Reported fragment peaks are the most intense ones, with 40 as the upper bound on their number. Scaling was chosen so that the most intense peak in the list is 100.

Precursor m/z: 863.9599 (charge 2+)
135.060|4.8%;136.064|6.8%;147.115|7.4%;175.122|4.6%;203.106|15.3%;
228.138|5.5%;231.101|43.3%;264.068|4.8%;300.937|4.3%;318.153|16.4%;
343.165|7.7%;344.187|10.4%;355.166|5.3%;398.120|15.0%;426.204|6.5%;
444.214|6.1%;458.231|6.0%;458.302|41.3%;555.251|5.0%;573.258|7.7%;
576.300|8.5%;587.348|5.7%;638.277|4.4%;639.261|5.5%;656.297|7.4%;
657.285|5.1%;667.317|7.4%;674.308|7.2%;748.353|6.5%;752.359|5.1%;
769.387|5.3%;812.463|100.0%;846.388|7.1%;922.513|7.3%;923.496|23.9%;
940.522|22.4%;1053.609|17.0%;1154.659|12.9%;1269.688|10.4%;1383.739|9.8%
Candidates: {"TELNDTIQPQEPTIK": 0.99}
Calculated mass: 1725.8785 Da
Error: +15.5 ppm
Share of listed intensity explained: 79%
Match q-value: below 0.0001
Precursor neutral mass: 1725.905 Da
What each peak is:
ion	m/z
y7	812.463
b2	231.101
y4	458.302
y8-NH3	923.496
y8	940.522
y9	1053.609
a2	203.106
y10	1154.659
b3	344.187
y11	1269.688
y12	1383.739
b5	573.258
int(LND)	343.165
b6-H2O	656.297
y1	147.115
y8-H2O	922.513
b6	674.308
int(LNDT)	444.214
b4	458.231
y5	587.348
int(LN)	228.138
b7-H2O	769.387
int(PQE)	355.166
b6-NH3	657.285
b5-H2O	555.251

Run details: Conditions of this sample: material: bacterial cells; medium: meat simulation medium; time: exponential growth phase. The proteins had been digested by trypsin. Spectra were recorded on Q Exactive HF-X using HCD fragmentation.